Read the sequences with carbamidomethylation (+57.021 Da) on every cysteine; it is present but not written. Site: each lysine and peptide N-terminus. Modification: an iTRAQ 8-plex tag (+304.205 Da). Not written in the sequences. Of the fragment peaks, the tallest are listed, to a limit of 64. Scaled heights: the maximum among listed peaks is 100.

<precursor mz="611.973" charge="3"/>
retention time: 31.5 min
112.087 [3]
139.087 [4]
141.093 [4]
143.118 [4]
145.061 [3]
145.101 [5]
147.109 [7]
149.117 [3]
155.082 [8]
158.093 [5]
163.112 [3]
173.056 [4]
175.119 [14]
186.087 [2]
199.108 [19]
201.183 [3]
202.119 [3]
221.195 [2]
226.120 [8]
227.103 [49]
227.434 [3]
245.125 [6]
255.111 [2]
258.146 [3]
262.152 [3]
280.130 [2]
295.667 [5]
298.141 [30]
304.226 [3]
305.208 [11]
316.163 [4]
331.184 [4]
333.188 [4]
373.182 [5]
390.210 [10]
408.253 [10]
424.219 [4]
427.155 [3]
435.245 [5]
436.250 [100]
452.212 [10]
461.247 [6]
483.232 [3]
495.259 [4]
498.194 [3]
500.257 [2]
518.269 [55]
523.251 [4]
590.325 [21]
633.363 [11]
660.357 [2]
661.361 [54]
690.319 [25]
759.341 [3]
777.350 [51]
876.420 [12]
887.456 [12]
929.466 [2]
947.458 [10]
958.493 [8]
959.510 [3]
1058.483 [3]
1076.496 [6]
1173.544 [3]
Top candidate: MPGAPEAVSGDGAGASR [99%]
Modified residues: only the fixed ones; Chemical formula: C68[13C]7H124N23[15N]O27S; Cleavages seen: 14 of 16; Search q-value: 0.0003; Taxon: Capra hircus; Precursor neutral mass: 1832.897 Da; Order taken from the database: P2-G3, G10-D11
Labelled peaks: 436.250 (b1+) | 518.269 (y6+) | 661.361 (b4+) | 777.350 (y9+) | 227.103 (int PE) | 298.141 (int APE) | 690.319 (y8+) | 590.325 (b3+) | 199.108 (int PE-CO) | 175.119 (y1+) | 887.456 (b6+) | 876.420 (y10+) | 947.458 (y11+) | 408.253 (a1+) | 390.210 (y4+) | 452.212 (int PGAPE) | 155.082 (int PG) | 958.493 (b7+) | 226.120 (int PGA) | 461.247 (y5+) | 245.125 (y2-NH3+) | 1076.496 (y12+) | 158.093 (y1-NH3+) | 373.182 (y4-NH3+) | 173.056 (int GD) | 523.251 (int PGAPEA) | 333.188 (y3+) | 316.163 (y3-NH3+) | 759.341 (y9-H2O+) | 1058.483 (y12-H2O+) | 145.061 (int SG) | 262.152 (y2+) | 112.087 (immonium R-NH3) | 1173.544 (y13+) | 258.146 (int AVS) | 186.087 (int GAG) | 280.130 (int APE-H2O) | 500.257 (y6-H2O+)

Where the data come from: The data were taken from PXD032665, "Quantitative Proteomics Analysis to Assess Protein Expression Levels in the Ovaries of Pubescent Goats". The sample was taken from Capra hircus. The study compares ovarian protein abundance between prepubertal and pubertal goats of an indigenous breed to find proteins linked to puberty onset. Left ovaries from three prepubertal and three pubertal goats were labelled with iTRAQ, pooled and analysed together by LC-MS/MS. Protease used: trypsin. The instrument used was Q Exactive HF.